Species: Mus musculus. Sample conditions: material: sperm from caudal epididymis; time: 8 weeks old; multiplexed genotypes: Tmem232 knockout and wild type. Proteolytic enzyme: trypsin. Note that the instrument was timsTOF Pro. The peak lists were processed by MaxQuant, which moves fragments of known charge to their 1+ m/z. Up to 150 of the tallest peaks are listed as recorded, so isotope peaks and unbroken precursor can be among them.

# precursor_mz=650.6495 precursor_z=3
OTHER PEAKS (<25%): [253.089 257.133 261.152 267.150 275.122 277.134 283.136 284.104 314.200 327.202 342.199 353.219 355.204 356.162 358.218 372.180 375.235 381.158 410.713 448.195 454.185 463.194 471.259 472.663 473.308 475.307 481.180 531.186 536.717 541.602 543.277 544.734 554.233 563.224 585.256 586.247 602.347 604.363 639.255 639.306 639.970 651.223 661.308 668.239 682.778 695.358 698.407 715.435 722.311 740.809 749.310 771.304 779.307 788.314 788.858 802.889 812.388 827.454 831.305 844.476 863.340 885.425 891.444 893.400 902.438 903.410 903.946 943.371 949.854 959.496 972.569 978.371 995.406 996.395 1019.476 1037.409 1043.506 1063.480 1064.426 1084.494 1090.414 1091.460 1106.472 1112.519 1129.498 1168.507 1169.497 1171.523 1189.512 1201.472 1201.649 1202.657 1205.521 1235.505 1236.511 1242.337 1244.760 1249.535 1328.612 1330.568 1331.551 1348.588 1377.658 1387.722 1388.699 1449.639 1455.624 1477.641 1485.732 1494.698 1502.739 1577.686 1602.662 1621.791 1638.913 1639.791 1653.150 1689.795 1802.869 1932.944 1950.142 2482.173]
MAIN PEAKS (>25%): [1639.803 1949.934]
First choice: FYHDWNDKEIEVLNK
ID confidence: almost certain, 99%
Molecular formula: C90H128N22O27
Theoretical neutral mass: 1948.9319 Da
Explained intensity: 67%
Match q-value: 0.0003
Protein: Obg-like ATPase 1 (Ola1, Q9CZ30)
Species: Mus musculus
Neutral mass: 1948.927 Da
Residues whose order the peaks leave open: none
Peak identities:
261.152 y2+
473.308 y4+
602.347 y5+
715.435 y6+
358.218 y6++
844.476 y7+
972.569 y8+
1201.649 y10+
1387.722 y11+
1502.739 y12+
1639.803 y13+
1802.869 y14+
448.195 b3+
563.224 b4+
749.310 b5+
863.340 b6+
978.371 b7+
1106.472 b8+
1235.505 b9+
1348.588 b10+
1477.641 b11+
788.858 b12++
1689.795 b13+
902.438 b14++
698.407 y6-NH3+
827.454 y7-NH3+
1485.732 y12-NH3+
1621.791 y13-H2O+
481.180 b7-NH3++
544.734 b8-H2O++
1330.568 b10-H2O+
1331.551 b10-NH3+
893.400 b14-H2O++
1449.639 a11+
1949.934 precursor+
327.202 int(VLN)
531.186 int(DWND)
1202.657 y10+ M+1
1236.511 b9+ M+1